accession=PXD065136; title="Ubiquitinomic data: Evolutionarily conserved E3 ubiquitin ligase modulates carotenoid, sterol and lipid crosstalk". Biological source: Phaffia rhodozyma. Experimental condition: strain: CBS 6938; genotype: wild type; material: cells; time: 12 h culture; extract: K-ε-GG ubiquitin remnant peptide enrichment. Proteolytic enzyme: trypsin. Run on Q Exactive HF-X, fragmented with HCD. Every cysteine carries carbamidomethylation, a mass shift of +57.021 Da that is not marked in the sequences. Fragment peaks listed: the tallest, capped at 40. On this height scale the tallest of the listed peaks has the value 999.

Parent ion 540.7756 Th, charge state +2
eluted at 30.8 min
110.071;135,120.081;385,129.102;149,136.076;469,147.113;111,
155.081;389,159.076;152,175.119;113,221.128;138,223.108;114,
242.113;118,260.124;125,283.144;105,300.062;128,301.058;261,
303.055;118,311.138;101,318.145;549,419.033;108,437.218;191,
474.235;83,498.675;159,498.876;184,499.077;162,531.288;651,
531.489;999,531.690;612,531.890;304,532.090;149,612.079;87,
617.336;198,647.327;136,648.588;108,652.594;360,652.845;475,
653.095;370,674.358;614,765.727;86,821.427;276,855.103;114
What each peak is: 175.119 (y1) | 617.336 (y6) | 674.358 (y7) | 821.427 (y8) | 159.076 (b2) | 260.124 (b3) | 242.113 (b3-H2O) | 120.081 (immonium F)
Rank 1: TGTFGGVNTAR - 99%
Modified residues: none; Elemental formula: C45H73N15O16; Precursor error: +0.6 ppm; Bonds covered: 5 of 10; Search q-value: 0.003; From protein: Saccharopine dehydrogenase (A0A0F7SZ29); Residues: 292-302; Neutral mass: 1079.537 Da